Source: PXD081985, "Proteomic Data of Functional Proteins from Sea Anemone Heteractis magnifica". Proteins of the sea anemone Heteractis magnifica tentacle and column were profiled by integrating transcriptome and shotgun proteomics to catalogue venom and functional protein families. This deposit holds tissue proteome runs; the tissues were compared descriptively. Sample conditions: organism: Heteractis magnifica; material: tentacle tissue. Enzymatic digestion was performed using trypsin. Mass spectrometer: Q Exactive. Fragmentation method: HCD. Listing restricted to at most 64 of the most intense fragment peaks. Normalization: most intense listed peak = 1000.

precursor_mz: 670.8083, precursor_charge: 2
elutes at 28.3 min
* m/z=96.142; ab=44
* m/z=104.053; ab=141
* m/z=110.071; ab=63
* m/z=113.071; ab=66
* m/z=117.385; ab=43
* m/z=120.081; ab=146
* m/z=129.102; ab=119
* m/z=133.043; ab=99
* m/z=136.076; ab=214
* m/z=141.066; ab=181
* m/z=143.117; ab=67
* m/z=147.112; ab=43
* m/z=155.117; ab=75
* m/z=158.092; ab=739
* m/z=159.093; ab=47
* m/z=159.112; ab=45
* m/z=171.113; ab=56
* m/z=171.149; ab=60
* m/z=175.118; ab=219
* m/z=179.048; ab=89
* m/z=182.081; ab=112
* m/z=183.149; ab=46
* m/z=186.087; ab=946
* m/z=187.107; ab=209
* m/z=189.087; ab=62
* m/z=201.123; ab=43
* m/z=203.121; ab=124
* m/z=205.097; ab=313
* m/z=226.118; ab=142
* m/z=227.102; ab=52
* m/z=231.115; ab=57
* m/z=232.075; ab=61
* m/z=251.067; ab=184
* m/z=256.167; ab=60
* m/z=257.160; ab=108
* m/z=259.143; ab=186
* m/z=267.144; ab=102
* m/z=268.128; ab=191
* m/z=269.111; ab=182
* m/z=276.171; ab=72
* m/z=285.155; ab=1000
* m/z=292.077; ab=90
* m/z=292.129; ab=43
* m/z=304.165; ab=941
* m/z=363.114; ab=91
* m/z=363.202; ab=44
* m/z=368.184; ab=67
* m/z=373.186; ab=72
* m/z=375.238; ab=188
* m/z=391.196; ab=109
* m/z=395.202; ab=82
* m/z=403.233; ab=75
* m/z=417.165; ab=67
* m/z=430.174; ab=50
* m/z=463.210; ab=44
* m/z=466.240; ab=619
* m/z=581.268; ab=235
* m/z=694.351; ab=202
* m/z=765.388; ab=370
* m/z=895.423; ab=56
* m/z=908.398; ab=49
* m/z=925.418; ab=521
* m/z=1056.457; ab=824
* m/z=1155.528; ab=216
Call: NAVMC(cam)AIDAGYR
Probability correct: 0.99
Mods: carbamidomethylation on C5; Elemental formula: C55H89N17O18S2; Precursor mass error: +0.6 ppm; Intensity explained: 63%; Backbone bonds with an ion: 9 of 11; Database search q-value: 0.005; Observed mass: 1339.602 Da; Residues the ladder does not order: N1-A2, G10-Y11
Labelled peaks: 104.053 = imm(M); 133.043 = imm(C(cam)); 136.076 = imm(Y); 143.117 = internal AV-CO; 158.092 = a(2); 171.113 = internal AV; 175.118 = y(1); 186.087 = b(2); 203.121 = internal VM-CO; 231.115 = internal VM; 232.075 = internal C(cam)A; 257.160 = a(3); 267.144 = b(3)-H2O; 268.128 = b(3)-NH3; 285.155 = b(3); 292.077 = internal MC(cam); 292.129 = internal AGY; 363.114 = internal MC(cam)A; 395.202 = y(3); 463.210 = y(8)++; 466.240 = y(4); 581.268 = y(5); 694.351 = y(6); 765.388 = y(7); 908.398 = y(8)-NH3; 925.418 = y(8); 1056.457 = y(9); 1155.528 = y(10)